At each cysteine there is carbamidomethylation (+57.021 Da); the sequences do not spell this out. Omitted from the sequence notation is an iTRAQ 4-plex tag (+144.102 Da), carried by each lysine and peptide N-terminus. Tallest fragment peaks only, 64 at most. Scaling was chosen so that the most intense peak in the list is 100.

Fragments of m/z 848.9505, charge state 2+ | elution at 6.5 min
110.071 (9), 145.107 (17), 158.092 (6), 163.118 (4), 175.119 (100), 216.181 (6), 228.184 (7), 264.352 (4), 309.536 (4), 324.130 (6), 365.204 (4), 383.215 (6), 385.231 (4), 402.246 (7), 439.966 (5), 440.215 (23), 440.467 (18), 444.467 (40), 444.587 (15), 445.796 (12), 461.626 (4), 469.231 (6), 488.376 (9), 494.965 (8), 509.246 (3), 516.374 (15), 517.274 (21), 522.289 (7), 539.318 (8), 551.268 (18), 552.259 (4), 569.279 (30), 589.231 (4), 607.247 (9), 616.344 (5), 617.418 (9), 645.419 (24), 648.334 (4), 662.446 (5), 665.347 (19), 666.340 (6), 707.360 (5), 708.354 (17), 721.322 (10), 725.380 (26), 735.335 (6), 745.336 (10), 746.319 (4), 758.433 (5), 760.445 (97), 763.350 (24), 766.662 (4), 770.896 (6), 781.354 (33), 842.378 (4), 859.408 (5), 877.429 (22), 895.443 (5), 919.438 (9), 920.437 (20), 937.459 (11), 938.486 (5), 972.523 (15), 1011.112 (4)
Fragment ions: [(110.07, "H immonium"), (158.09, "y_1-NH3"), (175.12, "y_1"), (216.18, "a_1"), (324.13, "int GEH"), (365.20, "int HAR"), (385.23, "y_3-NH3"), (402.25, "int KE"), (469.23, "y_8²⁺"), (488.38, "a_2"), (516.37, "b_2"), (517.27, "int KED"), (522.29, "y_4-NH3"), (539.32, "y_4"), (607.25, "int PDGEHA"), (617.42, "a_3"), (645.42, "b_3"), (708.35, "y_6-NH3"), (725.38, "y_6"), (760.45, "b_4"), (920.44, "y_8-NH3"), (937.46, "y_8"), (972.52, "b_6")]
Putative IDs:
- VKEDPDGEHARR: 99%
Elemental formula: C65[13C]6H117N23[15N]2O23
Theoretical neutral mass: 1695.8896 Da
Precursor mass error: -1.9 ppm
Share of listed intensity explained: 51%
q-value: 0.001
Taxon: Homo sapiens
Observed mass: 1695.886 Da

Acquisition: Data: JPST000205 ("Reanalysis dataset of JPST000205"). The biological source of the sample is Homo sapiens. The sample: strain: HCT116; material: cells; health: colorectal cancer; itraq mix: metastatic clone (116, 117) vs non-metastatic parent clone (114, 115). The proteins had been digested by trypsin. Which instrument? LTQ Orbitrap Velos.